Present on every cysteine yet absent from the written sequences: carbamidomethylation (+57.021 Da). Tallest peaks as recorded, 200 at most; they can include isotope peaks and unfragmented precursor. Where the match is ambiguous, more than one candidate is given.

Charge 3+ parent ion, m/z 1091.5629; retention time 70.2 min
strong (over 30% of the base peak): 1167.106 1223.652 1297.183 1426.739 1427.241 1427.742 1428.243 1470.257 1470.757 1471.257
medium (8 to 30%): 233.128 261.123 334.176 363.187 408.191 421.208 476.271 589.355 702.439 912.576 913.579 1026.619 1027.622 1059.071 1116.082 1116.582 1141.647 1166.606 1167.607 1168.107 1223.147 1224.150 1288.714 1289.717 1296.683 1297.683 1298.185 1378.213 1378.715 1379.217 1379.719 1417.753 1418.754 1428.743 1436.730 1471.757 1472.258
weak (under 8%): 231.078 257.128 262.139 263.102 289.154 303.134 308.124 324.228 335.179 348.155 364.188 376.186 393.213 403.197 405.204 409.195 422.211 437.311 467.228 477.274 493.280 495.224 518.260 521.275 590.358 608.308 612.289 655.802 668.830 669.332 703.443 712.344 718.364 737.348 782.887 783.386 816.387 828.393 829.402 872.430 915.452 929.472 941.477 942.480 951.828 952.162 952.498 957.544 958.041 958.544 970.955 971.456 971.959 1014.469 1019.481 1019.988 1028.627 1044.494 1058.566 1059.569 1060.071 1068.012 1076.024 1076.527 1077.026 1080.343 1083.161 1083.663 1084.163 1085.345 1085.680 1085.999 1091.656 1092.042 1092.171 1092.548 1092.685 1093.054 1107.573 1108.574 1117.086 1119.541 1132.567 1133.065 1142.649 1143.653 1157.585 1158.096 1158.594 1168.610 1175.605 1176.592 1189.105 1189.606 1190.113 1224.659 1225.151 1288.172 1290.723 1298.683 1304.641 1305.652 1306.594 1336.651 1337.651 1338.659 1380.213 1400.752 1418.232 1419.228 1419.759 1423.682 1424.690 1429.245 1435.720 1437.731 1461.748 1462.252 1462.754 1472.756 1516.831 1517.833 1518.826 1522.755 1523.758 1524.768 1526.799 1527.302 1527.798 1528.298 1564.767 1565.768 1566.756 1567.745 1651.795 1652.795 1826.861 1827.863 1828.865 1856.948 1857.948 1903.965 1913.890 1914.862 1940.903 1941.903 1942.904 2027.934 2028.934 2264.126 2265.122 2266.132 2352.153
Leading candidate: GYISPYFITDSDRQLVEFDNPLILITDK
Confidence: high, 99%
Theoretical neutral mass: 3271.6653 Da | Explained intensity: 77% | Cleavages seen: 21 of 27 | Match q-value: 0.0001 | Organism: Synechocystis sp. | Order not fixed by the main ion series: G1-Y2, S11-D12, R13-L15, P21-L22, D27-K28
Peak annotations:
- 1427.241: y24++ isotope
- 1427.742: y24++ 2nd isotope
- 1426.739: y24++
- 1470.757: y25++ isotope
- 1471.257: y25++ 2nd isotope
- 1428.243: y24++ 3rd isotope
- 1167.106: y20++ isotope
- 1470.257: y25++
- 1223.652: y21++ isotope
- 1297.183: y22++ isotope
- 334.176: b3
- 1166.606: y20++
- 1471.757: y25++ 3rd isotope
- 589.355: y5
- 421.208: b4
- 1297.683: y22++ 2nd isotope
- 1167.607: y20++ 2nd isotope
- 1223.147: y21++
- 1296.683: y22++
- 1224.150: y21++ 2nd isotope
- 912.576: y8
- 1417.753: y12
- 1418.754: y12 isotope
- 363.187: y3
- 1026.619: y9
- 1378.715: y23++ isotope
- 408.191: internal-PYF
- 476.271: y4
- 1288.714: y11
- 1379.217: y23++ 2nd isotope
- 261.123: internal-PY
- 1298.185: y22++ 3rd isotope
- 233.128: internal-PY-CO
- 1378.213: y23++
- 1141.647: y10
- 1168.107: y20++ 3rd isotope
- 1027.622: y9 isotope
- 1116.582: y19++ isotope
- 1379.719: y23++ 3rd isotope
- 1059.071: y18++ isotope
- 1289.717: y11 isotope
- 913.579: y8 isotope
- 702.439: y6
- 1116.082: y19++
- 1058.566: y18++
- 1224.659: y21++ 3rd isotope
- 590.358: y5 isotope
- 1527.302: y26++ isotope
- 1527.798: y26++ 2nd isotope
- 1419.759: y12 2nd isotope
- 1516.831: y13
- 495.224: internal-SPYF
- 1117.086: y19++ 2nd isotope
- 1142.649: y10 isotope
- 348.155: internal-SPY
- 1517.833: y13 isotope
- 422.211: b4 isotope
- 1059.569: y18++ 2nd isotope
- 403.197: b4-H2O
- 828.393: b7
- 262.139: y2
- 364.188: internal-YIS
- 1462.252: y25-NH3++ isotope
- 1107.573: y19-NH3++
- 335.179: b3 isotope
- 1526.799: y26++
- 1461.748: y25-NH3++
- 1418.232: y24-NH3++
- 829.402: b7 isotope
- 521.275: internal-PYFI
- 957.544: y16++
- 1528.298: y26++ 3rd isotope
- 1290.723: y11 2nd isotope
- 376.186: internal-VEF
- 409.195: internal-PYF isotope
- 1518.826: y13 2nd isotope
- 958.041: y16++ isotope
- 324.228: internal-PLI
- 1462.754: y25-NH3++ 2nd isotope
- 393.213: a4
- 477.274: y4 isotope
- 1060.071: y18++ 3rd isotope
- 1028.627: y9 2nd isotope
- 437.311: internal-PLIL
- 1288.172: y22-NH3++
- 703.443: y6 isotope
- 958.544: y16++ 2nd isotope
- 263.102: internal-FD
- 941.477: b8
- 737.348: internal-PYFITD
- 518.260: b5
- 1143.653: y10 2nd isotope

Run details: Taxonomy: Synechocystis sp. PCC 6803 substr. GT-I. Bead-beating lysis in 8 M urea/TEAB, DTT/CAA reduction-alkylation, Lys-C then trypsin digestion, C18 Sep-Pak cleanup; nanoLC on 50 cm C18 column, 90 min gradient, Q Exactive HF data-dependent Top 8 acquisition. Digestion of the proteins employed trypsin. MS instrument: Q Exactive HF | fragmentation: HCD.